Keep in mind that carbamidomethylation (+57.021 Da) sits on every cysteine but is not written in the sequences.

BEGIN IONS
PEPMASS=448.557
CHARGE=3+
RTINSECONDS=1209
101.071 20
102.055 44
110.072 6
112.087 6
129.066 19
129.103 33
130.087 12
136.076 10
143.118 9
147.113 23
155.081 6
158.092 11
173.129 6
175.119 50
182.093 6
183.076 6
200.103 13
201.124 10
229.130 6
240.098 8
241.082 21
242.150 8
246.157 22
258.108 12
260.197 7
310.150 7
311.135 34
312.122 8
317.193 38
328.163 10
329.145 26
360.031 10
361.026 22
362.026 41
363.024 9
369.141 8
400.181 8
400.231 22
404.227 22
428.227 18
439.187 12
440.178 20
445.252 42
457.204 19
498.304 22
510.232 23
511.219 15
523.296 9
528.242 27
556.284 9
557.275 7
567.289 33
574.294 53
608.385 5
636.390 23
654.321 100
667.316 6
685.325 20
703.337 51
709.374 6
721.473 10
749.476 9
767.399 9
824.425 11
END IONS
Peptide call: QAQEAIEEQAAR 99%
Mods: none
Explained intensity: 52%
Species: Frankia alni
Measured neutral mass: 1342.649 Da
Fragment annotation: y(1) (175.12); y(2) (246.16); y(3) (317.19); y(4) (445.25); y(5) (574.29); y(6) (703.34); b(2) (200.10); b(3) (328.16); b(4) (457.20); b(5) (528.24); y(1)-NH3 (158.09); y(2)-NH3 (229.13); y(4)-NH3 (428.23); y(5)-H2O (556.28); y(6)-H2O (685.33); b(2)-H2O (182.09); b(2)-NH3 (183.08); b(3)-H2O (310.15); b(3)-NH3 (311.14); b(4)-NH3 (440.18); b(5)-H2O (510.23); b(5)-NH3 (511.22); a(1) (101.07); int(QE-H2O) (240.10); int(QE) (258.11); int(AQE) (329.15); int(AQEA) (400.18); Imm-E (102.06); Imm-R-NH3 (112.09)

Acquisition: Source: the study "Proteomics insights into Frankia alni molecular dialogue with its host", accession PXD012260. This sample is of Frankia alni ACN14a origin. The sample was digested using trypsin. Spectra from Q Exactive.